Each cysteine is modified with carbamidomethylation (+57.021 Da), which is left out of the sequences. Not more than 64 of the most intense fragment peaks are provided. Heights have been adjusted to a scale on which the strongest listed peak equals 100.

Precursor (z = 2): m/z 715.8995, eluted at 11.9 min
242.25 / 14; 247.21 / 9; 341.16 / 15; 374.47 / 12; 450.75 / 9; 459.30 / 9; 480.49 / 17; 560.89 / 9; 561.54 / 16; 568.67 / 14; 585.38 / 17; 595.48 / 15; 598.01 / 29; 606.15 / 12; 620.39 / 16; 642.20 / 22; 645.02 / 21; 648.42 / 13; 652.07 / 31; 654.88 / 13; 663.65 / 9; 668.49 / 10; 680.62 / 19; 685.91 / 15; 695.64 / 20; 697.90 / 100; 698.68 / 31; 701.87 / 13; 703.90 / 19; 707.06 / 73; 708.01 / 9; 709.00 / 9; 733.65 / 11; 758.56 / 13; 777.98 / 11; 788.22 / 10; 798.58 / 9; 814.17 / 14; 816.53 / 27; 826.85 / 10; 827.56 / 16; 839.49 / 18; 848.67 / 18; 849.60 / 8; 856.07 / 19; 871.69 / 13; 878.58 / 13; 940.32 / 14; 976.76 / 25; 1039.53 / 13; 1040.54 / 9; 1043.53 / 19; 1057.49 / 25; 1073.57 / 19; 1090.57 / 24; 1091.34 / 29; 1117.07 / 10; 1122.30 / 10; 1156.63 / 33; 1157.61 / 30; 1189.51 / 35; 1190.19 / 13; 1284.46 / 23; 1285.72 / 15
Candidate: IQVNKDETEVKK (confident)
Modifications: none
Elemental formula: C61H107N17O22
Theoretical neutral mass: 1429.7777 Da
Observed mass: 1429.784 Da
Order not fixed by the main ion series: I1-Q2, N4-E7, T8-E9
Peaks accounted for:
b2: 242.25
b3: 341.16
y3: 374.47
y10++: 595.48
p-H2O++: 707.06
b7: 827.56
b9-H2O: 1039.53
b9-H2O isotope: 1040.54
b9: 1057.49
y9-NH3: 1073.57
y9: 1090.57
b10: 1156.63
b10 isotope: 1157.61
y10: 1189.51

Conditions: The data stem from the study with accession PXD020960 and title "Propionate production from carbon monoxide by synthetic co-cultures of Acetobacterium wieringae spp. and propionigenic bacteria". Species listed for the study: Acetobacterium wieringae and Anaerotignum neopropionicum DSM 3847. Experimental condition: strain: Acetobacterium wieringae strain JM + Anaerotignum neopropionicum DSM 3847; material: cell pellet; treatment: carbon monoxide with 20 mM acetate; medium: basal medium with 1 mM formate, 0.1 g/L yeast extract, 20 mM acetate, CO/N2/CO2 (50:30:20) headspace; time: day 15; extract: SDS lysate, in-gel trypsin digest; fraction: gel slice 3. Protein cleavage by trypsin. The instrument was LTQ Orbitrap, and the fragmentation method was CID. Fragment tolerance: 0.5 m/z.